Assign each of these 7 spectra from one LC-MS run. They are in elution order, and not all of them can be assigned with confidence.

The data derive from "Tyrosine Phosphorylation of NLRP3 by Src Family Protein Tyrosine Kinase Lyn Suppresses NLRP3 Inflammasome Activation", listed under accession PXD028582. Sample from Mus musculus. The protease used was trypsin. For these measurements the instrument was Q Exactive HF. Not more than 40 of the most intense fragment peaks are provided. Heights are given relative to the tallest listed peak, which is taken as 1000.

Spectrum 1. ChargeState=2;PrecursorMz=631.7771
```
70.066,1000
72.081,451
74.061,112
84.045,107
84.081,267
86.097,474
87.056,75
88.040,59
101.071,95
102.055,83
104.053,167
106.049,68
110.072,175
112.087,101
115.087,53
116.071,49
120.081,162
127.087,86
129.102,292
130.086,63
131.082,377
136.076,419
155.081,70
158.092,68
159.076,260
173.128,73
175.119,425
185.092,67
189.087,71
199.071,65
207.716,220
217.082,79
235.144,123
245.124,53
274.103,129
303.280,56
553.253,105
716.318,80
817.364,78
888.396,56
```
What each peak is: none made
Ranked matches: none found
Precursor neutral mass: 1261.540 Da

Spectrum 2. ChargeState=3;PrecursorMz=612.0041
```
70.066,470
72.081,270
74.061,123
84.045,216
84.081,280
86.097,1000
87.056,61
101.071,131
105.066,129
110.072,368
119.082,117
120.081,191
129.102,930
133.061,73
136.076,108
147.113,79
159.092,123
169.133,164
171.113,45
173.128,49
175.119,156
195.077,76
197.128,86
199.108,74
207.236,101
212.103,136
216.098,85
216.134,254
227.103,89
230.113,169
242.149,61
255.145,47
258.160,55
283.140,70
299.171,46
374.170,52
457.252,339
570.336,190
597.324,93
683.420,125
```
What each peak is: 175.119 is y1 +R, 457.252 is y4 +PGQ, 570.336 is y5 +L, 683.420 is y6 +L, 597.324 is y10++, 216.134 is b2 +SK, 199.108 is b2-NH3, 299.171 is b3-H2O, 169.133 is internal PV-CO, 197.128 is internal PV, 212.103 is internal TQ-H2O, 227.103 is internal PE, 230.113 is internal TQ, 283.140 is internal PGQ, 374.170 is internal PEF, 70.066 is Imm-P, 72.081 is Imm-V, 74.061 is Imm-T, 84.045 is Imm-E-H2O, 84.081 is Imm-K-NH3, 86.097 is Imm-L/I, 101.071 is Imm-Q, 110.072 is Imm-H, 120.081 is Imm-F
Ranked matches:
  SKTQPVPEFHLLPGQR | very likely, 90%
Calculated monoisotopic mass: 1832.9897 Da
Mass error: +0.4 ppm
Precursor neutral mass: 1832.990 Da
Peptide ends: one end was not made by the enzyme

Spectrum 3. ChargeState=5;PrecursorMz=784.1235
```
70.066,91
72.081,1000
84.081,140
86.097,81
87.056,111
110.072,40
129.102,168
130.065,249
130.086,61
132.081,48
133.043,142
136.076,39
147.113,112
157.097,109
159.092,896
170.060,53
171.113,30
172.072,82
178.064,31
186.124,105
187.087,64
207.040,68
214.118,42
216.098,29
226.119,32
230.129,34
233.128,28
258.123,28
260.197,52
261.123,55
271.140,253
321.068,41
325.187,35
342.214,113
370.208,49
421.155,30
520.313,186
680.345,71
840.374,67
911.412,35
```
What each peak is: 147.113 is y1 +K, 260.197 is y2 +L, 520.313 is y4 +PY, 680.345 is y5 +C(cam), 840.374 is y6 +C(cam), 911.412 is y7 +A, 157.097 is b2 +VG, 271.140 is b3 +N, 370.208 is b4 +V, 130.086 is y1-NH3, 129.102 is a2, 342.214 is a4, 172.072 is internal GN, 186.124 is internal NV-CO, 214.118 is internal NV, 216.098 is internal SAG, 230.129 is internal WA-CO, 233.128 is internal PY-CO, 258.123 is internal WA, 261.123 is internal PY, 321.068 is internal C(cam)C(cam), 421.155 is internal C(cam)PY, 70.066 is Imm-P, 72.081 is Imm-V, 84.081 is Imm-K-NH3, 86.097 is Imm-L/I, 87.056 is Imm-N, 110.072 is Imm-H, 133.043 is Imm-C(cam), 136.076 is Imm-Y, 159.092 is Imm-W
Ranked matches:
  VGNVEC(cam)GEGHFC(cam)HDNQTC(cam)C(cam)KDSAGVWAC(cam)C(cam)PYLK picked at isotope +1 | very likely, 90%
Calculated monoisotopic mass: 3914.5786 Da
Protein: Progranulin (Grn, P28798)
Location: 512-544
Species: Mus musculus
Precursor neutral mass: 3915.581 Da (M+1 peak)

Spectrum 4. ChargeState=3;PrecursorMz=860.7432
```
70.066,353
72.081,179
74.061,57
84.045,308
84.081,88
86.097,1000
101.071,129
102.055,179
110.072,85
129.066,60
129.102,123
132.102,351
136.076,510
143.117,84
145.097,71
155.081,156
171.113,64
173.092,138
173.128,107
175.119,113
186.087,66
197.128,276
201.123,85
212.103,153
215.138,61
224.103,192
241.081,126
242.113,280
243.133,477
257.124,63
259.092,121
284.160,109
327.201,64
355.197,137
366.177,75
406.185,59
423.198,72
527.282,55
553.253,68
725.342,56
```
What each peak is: 175.119 is y1 +R, 406.185 is y3 +C(cam)A, 553.253 is y4 +F, 74.061 is a1, 70.066 is Imm-P, 72.081 is Imm-V, 84.045 is Imm-E-H2O, 84.081 is Imm-K-NH3, 86.097 is Imm-L/I, 102.055 is Imm-E, 136.076 is Imm-Y
Ranked matches:
  TSTTVDLKTSLPTEDTATYFC(cam)AR picked at isotope +2 | long shot, 30%
  PYEC(cam)NQC(cam)GKAFTDQSQLRIHK | long shot, 15%
The fragments do not clearly separate these candidates.
Precursor neutral mass: 2579.208 Da (M+2 peak)

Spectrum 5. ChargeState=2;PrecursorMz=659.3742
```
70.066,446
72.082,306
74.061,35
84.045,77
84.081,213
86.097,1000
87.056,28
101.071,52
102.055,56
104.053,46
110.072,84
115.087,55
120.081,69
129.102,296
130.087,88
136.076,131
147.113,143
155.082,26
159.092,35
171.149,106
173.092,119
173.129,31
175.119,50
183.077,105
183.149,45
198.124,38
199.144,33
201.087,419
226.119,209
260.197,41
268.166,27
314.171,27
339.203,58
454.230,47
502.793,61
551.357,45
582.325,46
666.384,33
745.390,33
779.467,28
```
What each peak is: 147.113 is y1 +K, 260.197 is y2 +L, 551.357 is y4 +KY, 666.384 is y5 +D, 779.467 is y6 +I, 502.793 is y8++ +PQ, 201.087 is b2 +EA, 314.171 is b3 +I, 129.102 is y1-H2O, 130.087 is y1-NH3, 183.077 is b2-H2O, 102.055 is a1, 173.092 is a2, 198.124 is internal PQ-CO, 226.119 is internal PQ, 339.203 is internal IPQ, 454.230 is internal PQID, 582.325 is internal PQIDK, 745.390 is internal PQIDKY, 70.066 is Imm-P, 84.045 is Imm-E-H2O, 84.081 is Imm-K-NH3, 86.097 is Imm-L/I, 101.071 is Imm-Q, 136.076 is Imm-Y
Ranked matches:
  EAIPQIDKYLK | near certain, 99%
Calculated monoisotopic mass: 1316.7340 Da
Mass error: -0.1 ppm
Protein: Glutathione S-transferase class-mu 26 kDa isozyme (P08515)
Location: 184-194
Species: Schistosoma japonicum
Precursor neutral mass: 1316.734 Da
Peptide ends: one end was not made by the enzyme

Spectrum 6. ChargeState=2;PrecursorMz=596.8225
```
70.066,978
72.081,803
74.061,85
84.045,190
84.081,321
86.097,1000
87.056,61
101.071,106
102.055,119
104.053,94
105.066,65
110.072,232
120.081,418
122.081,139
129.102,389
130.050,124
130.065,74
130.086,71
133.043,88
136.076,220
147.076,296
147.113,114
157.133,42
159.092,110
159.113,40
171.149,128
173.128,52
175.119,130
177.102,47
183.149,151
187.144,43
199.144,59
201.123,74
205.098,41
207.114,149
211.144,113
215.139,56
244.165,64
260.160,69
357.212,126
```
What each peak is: none made
Ranked matches: no confident match
Precursor neutral mass: 1191.630 Da

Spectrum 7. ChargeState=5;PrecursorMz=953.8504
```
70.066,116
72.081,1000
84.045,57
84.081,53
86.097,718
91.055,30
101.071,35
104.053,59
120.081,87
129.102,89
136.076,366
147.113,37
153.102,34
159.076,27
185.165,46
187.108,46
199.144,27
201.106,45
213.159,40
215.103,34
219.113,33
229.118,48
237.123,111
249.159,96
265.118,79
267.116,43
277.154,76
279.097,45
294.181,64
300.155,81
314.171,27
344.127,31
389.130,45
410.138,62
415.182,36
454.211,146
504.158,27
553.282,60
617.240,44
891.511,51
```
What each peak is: 147.113 is y1 +K, 294.181 is y2 +F, 454.211 is y3 +C(cam), 553.282 is y4 +V, 891.511 is y7 +PKL, 265.118 is b2 +TY, 129.102 is y1-H2O, 277.154 is y2-NH3, 237.123 is a2, 185.165 is internal VL-CO, 187.108 is internal DV-CO, 199.144 is internal VV, 213.159 is internal VL, 215.103 is internal DV, 219.113 is internal AF, 229.118 is internal LN(deam), 279.097 is internal YD, 300.155 is internal DAL, 314.171 is internal DVV, 344.127 is internal MDP, 389.130 is internal PMC(cam), 410.138 is internal YMD, 415.182 is internal DALD, 504.158 is internal DPMC(cam), 617.240 is internal PMC(cam)LD, 70.066 is Imm-P, 72.081 is Imm-V, 84.081 is Imm-K-NH3, 86.097 is Imm-L/I, 104.053 is Imm-M, 120.081 is Imm-F, 136.076 is Imm-Y
Ranked matches:
  TYLN(deam)GDHVTHPDFMLYDALDVVLYMDPMC(cam)LDAFPKLVC(cam)FK | toss-up, 60%
Precursor neutral mass: 4764.216 Da